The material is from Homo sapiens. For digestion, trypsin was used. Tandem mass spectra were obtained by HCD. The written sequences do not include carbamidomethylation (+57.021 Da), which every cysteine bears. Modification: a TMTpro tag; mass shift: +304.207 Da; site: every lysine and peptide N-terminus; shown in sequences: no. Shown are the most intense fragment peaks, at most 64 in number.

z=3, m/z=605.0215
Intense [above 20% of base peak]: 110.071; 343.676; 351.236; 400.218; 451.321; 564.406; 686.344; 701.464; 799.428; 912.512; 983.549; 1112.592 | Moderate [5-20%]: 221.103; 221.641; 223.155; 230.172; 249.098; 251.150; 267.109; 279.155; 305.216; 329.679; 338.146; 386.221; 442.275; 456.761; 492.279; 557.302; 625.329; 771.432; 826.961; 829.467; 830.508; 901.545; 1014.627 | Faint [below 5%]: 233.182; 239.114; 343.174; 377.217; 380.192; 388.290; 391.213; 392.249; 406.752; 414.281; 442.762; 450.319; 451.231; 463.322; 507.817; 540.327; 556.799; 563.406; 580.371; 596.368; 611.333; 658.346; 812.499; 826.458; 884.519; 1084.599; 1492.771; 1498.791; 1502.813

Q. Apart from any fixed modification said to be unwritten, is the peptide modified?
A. No modifications to list.

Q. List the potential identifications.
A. HDELLAEHIK (99%)

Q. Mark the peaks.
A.
mz,ion
451.321,y1
564.406,y2
701.464,y3
351.236,y3^2
830.508,y4
901.545,y5
1014.627,y6
507.817,y6^2
442.275,b1
221.641,b1^2
557.302,b2
279.155,b2^2
686.344,b3
343.676,b3^2
799.428,b4
400.218,b4^2
912.512,b5
456.761,b5^2
983.549,b6
492.279,b6^2
1112.592,b7
556.799,b7^2
625.329,b8^2
812.499,y4-H2O
406.752,y4-H2O^2
884.519,y5-NH3
442.762,y5-NH3^2
391.213,b4-H2O^2
414.281,a1
658.346,a3
771.432,a4
1084.599,a7
223.155,internal-HI-CO
239.114,internal-EH-CO
249.098,internal-EH-H2O
251.150,internal-HI
267.109,internal-EH
338.146,internal-AEH
380.192,internal-EHI
451.231,internal-LAEH
110.071,immonium H
305.216,whole tag

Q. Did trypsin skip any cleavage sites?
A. Count: 0.